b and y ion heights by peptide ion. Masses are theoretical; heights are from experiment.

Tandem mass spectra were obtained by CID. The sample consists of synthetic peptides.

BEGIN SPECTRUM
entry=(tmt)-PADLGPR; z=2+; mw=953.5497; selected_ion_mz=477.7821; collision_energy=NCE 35
m/z  Relative  label
780.445  2  b6+
683.393  7  b5+
628.341  1  y6+
626.371  3  b4+
557.304  1  y5+
513.287  96  b3+
442.277  100  y4+
398.260  2  b2+
329.193  1  y3+
272.172  1  y2+
175.119  2  y1+
END SPECTRUM

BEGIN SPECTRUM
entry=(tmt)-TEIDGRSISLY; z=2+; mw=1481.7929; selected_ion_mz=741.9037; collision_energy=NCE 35
m/z  Relative  label
1188.642  1  b9+
1152.589  5  y10+
1101.610  1  b8+
1023.547  14  y9+
910.463  19  y8+
901.494  1  b6+
795.436  100  y7+
745.393  1  b5+
688.371  97  b4+
651.367  30  b10++
594.825  21  b9++
573.345  15  b3+
551.309  5  b8++
495.281  1  y4+
460.260  22  b2+
451.251  9  b6++
331.218  4  b1+
END SPECTRUM

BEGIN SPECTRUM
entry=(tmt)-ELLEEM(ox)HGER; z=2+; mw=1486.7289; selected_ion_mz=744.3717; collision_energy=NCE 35
m/z  Relative  label
1313.625  13  b9+
1184.582  2  b8+
1129.531  17  y9+
1127.560  5  b7+
1016.447  12  y8+
990.502  4  b6+
903.362  14  y7+
843.466  36  b5+
774.320  17  y6+
714.424  100  b4+
657.316  20  b9++
645.277  19  y5+
592.795  9  b8++
585.381  24  b3+
565.269  3  y9++
564.284  4  b7++
498.242  14  y4+
472.297  22  b2+
452.185  1  y7++
361.183  5  y3+
359.213  28  b1+
304.162  3  y2+
END SPECTRUM

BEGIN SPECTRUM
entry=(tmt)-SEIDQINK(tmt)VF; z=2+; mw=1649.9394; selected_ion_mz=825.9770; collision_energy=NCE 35
m/z  Relative  label
1334.752  3  y9+
1205.709  9  y8+
1092.625  12  y7+
1029.541  6  b7+
977.598  38  y6+
915.498  10  b6+
849.540  7  y5+
802.414  12  b5+
743.438  100  b9++
736.456  15  y4+
693.903  78  b8++
674.356  62  b4+
622.413  5  y3+
559.329  7  b3+
446.245  16  b2+
317.202  3  b1+
END SPECTRUM

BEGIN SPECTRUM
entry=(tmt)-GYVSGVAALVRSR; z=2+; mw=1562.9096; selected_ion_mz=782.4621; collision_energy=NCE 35
m/z  Relative  label
1389.805  50  b12+
1302.773  17  b11+
1146.672  25  b10+
1114.669  17  y11+
1047.604  50  b9+
1015.601  42  y10+
934.520  67  b8+
928.569  25  y9+
871.547  8  y8+
863.482  50  b7+
792.445  33  b6+
772.479  33  y7+
701.442  25  y6+
695.406  100  b12++
693.377  42  b5+
651.890  67  b11++
639.370  8  y12++
636.355  33  b4+
630.405  25  y5+
549.323  50  b3+
517.320  8  y4+
450.255  67  b2+
287.192  17  b1+
262.151  8  y2+
END SPECTRUM

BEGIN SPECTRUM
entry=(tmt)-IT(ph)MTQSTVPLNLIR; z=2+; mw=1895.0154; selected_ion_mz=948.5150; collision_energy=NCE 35
m/z  Relative  label
1721.911  7  b13+
1608.827  2  b12+
1553.776  3  y13+
1495.743  2  b11+
1381.700  2  b10+
1372.762  74  y12+
1268.616  2  b9+
1241.721  37  y11+
1171.563  9  b8+
1140.674  22  y10+
1072.495  3  b7+
1012.615  25  y9+
971.447  4  b6+
925.583  41  y8+
884.415  48  b5+
824.535  19  y7+
777.391  5  y13++
756.356  8  b4+
725.467  100  y6+
655.309  9  b3+
628.414  3  y5+
621.364  2  y11++
570.840  4  y10++
524.268  12  b2+
515.330  7  y4+
506.811  3  y9++
463.295  2  y8++
412.771  5  y7++
401.287  3  y3+
343.254  9  b1+
288.203  1  y2+
END SPECTRUM

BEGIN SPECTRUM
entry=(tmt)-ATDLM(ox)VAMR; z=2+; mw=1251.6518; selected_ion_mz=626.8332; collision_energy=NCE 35
m/z  Relative  label
1078.547  13  b8+
952.459  7  y8+
947.507  9  b7+
876.470  8  b6+
851.411  5  y7+
777.401  8  b5+
736.384  66  y6+
630.366  2  b4+
517.282  100  b3+
476.265  3  y4+
402.255  3  b2+
377.197  5  y3+
306.159  1  y2+
301.207  8  b1+
END SPECTRUM

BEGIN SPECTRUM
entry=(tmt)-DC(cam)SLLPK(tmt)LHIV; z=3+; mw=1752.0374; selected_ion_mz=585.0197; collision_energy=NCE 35
m/z  Relative  label
935.624  13  y6+
818.428  29  b5+
761.944  33  b9++
705.344  36  b4+
704.931  3  y10++
693.415  100  b8++
636.873  41  b7++
592.260  4  b3+
524.858  6  y7++
481.313  3  y4+
468.316  17  y6++
368.229  4  y3+
345.197  3  b1+
231.170  3  y2+
END SPECTRUM

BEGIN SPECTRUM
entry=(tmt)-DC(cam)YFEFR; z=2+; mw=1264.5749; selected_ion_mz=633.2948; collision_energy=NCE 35
m/z  Relative  label
1091.471  11  b6+
944.402  100  b5+
921.392  21  y6+
815.360  22  b4+
761.362  4  y5+
668.291  14  b3+
598.298  3  y4+
505.228  6  b2+
451.230  2  y3+
345.197  15  b1+
322.187  70  y2+
END SPECTRUM

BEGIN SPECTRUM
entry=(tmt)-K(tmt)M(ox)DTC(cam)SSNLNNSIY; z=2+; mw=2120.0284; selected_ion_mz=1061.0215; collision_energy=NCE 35
m/z  Relative  label
1625.803  4  b10+
1511.760  17  b9+
1398.676  12  b8+
1284.633  8  b7+
1272.552  12  y11+
1197.601  8  b6+
1110.569  4  b5+
1011.474  17  y9+
970.484  75  b13++
950.538  8  b4+
924.442  17  y8+
913.943  100  b12++
870.426  67  b11++
849.490  75  b3+
813.405  50  b10++
756.384  29  b9++
734.464  4  b2+
699.841  25  b8++
610.283  4  y5+
587.428  17  b1+
END SPECTRUM

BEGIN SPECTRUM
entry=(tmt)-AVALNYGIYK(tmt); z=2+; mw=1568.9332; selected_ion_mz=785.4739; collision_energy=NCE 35
m/z  Relative  label
1269.740  41  y9+
1194.672  28  b9+
1170.672  79  y8+
1099.635  59  y7+
1031.609  53  b8+
986.551  97  y6+
918.525  41  b7+
872.508  68  y5+
861.503  58  b6+
709.445  100  y4+
698.440  73  b5+
652.423  19  y3+
585.840  10  y8++
584.397  64  b4+
539.339  85  y2+
471.313  85  b3+
400.276  62  b2+
376.276  42  y1+
301.207  46  b1+
END SPECTRUM

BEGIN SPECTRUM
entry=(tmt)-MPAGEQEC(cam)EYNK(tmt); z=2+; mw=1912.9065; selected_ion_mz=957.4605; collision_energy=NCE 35
m/z  Relative  label
1553.710  100  y11+
1538.645  8  b11+
1456.658  4  y10+
1424.602  7  b10+
1385.620  17  y9+
1328.599  4  y8+
1261.539  15  b9+
1199.556  17  y7+
1132.496  3  b8+
1071.498  20  y6+
972.466  9  b7+
942.455  23  y5+
843.423  8  b6+
782.425  12  y4+
777.359  68  y11++
728.832  4  y10++
715.365  19  b5+
653.382  31  y3+
586.322  5  b4+
529.301  6  b3+
490.319  12  y2+
458.263  2  b2+
376.276  11  y1+
361.211  33  b1+
END SPECTRUM

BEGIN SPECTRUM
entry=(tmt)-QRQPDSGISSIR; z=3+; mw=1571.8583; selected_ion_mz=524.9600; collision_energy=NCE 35
m/z  Relative  label
1059.543  2  y10+
931.484  9  y9+
834.432  4  y8+
719.405  73  y7+
699.881  19  b11++
643.339  44  b10++
642.388  6  b3+
632.373  19  y6+
608.326  5  y11++
599.823  14  b9++
575.351  4  y5+
556.307  11  b8++
514.330  13  b2+
499.764  11  b7++
471.254  18  b6++
466.246  11  y9++
462.267  19  y4+
427.738  100  b5++
417.719  1  y8++
375.235  6  y3+
370.224  2  b4++
358.229  5  b1+
321.698  10  b3++
316.690  1  y6++
288.203  3  y2+
257.669  11  b2++
175.119  11  y1+
END SPECTRUM